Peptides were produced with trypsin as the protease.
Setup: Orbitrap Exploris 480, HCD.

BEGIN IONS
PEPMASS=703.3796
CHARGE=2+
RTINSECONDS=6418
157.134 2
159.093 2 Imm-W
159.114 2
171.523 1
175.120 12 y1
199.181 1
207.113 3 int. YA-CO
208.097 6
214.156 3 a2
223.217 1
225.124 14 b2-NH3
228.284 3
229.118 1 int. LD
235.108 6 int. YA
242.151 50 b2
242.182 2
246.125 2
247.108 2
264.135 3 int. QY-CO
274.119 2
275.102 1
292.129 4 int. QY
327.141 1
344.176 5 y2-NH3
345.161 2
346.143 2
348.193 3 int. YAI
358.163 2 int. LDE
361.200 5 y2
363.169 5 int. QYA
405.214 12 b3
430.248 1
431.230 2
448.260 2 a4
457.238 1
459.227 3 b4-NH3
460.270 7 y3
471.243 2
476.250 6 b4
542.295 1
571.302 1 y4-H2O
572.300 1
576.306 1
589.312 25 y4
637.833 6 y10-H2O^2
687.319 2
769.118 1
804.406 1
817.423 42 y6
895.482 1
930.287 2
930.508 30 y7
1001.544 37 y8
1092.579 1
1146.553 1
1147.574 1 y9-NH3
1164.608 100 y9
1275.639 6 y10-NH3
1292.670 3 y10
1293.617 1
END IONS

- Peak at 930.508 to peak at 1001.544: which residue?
  The interval measures 71.036 and matches alanine (A), residue mass 71.037.

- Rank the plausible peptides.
  IQYAILDEVWR, very strong

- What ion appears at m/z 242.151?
  That peak, m/z 242.151, is b2: the first 2 residues (IQ), charge 1+.

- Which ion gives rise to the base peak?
  m/z 1164.608 represents y9, namely the last 9 residues (YAILDEVWR), charge 1+.